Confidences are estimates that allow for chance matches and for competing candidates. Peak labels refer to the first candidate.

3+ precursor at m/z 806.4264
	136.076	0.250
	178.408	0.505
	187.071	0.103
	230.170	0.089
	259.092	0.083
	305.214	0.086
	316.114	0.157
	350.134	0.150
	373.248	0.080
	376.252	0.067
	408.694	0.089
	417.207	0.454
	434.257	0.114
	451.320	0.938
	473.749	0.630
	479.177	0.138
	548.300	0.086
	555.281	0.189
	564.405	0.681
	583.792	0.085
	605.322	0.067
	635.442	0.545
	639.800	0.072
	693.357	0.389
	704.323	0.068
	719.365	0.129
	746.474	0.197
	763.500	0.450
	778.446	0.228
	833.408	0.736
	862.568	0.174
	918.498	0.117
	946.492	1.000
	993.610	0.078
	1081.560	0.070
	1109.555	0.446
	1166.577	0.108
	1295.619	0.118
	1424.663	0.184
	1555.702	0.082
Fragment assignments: [(451.320, "y1 +K(+304.21)"), (564.405, "y2 +L"), (635.442, "y3 +A"), (763.500, "y4 +Q"), (862.568, "y5 +V"), (993.610, "y6 +M"), (434.257, "b1 +(+304.21)-E"), (548.300, "b3 +GG"), (605.322, "b4 +G"), (719.365, "b5 +N"), (833.408, "b6 +N"), (946.492, "b7 +L"), (1109.555, "b8 +Y"), (1166.577, "b9 +G"), (1295.619, "b10 +E"), (1424.663, "b11 +E"), (1555.702, "b12 +M"), (746.474, "y4-NH3"), (918.498, "a7"), (1081.560, "a8"), (187.071, "GE internal"), (259.092, "EE internal"), (316.114, "GEE internal"), (350.134, "YGE internal"), (479.177, "YGEE internal"), (136.076, "imm(Y)"), (305.214, "cleaved tag")]
Proposed sequence: (+304.21)-EGGGNNLYGEEMVQALK(+304.21) (very high)
Modifications: a TMTpro tag on the N-terminus and a TMTpro tag on K17; Monoisotopic mass: 2416.2554 Da; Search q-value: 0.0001; Taxon: Homo sapiens; Observed mass: 2416.257 Da; Order not fixed by the main ion series: none

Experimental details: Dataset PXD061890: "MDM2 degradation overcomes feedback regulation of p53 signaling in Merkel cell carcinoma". The sample material stems from Homo sapiens. The peptides come from proteins digested with trypsin. MS2 spectra: HCD, acquired on Orbitrap Fusion Lumos.